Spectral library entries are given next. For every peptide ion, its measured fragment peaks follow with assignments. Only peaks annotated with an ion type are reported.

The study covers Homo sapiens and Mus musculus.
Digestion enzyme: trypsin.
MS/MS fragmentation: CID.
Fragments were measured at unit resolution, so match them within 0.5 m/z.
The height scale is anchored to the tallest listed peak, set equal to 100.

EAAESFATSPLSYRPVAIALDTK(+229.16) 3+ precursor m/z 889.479
376.3 6 y1
477.3 28 y2
488.2 10 b5
592.3 27 y3
635.3 6 b6
657.0 33 y10(2+)
688.2 13 b7-18
705.4 18 y4
738.6 16 y11(2+)
776.4 23 y5
777.3 4 y5 13C
782.1 18 y12(2+)
804.6 5 b15(2+)
807.3 8 b8
808.4 4 b8 13C
876.4 6 b9-18
930.8 100 y15(2+)
945.8 7 b18(2+)
960.6 6 y7
981.0 41 y16(2+)
981.8 65 b19(2+)
1016.6 49 y17(2+)
1029.2 12 b20-18(2+)
1038.2 16 b20(2+)
1090.4 42 y18(2+)
1095.5 15 b21(2+)
1104.5 6 b11
1133.8 35 y19(2+)
1146.1 4 b22(2+)
1156.6 10 y9
1198.4 15 y20(2+)
Estimated probability: 99%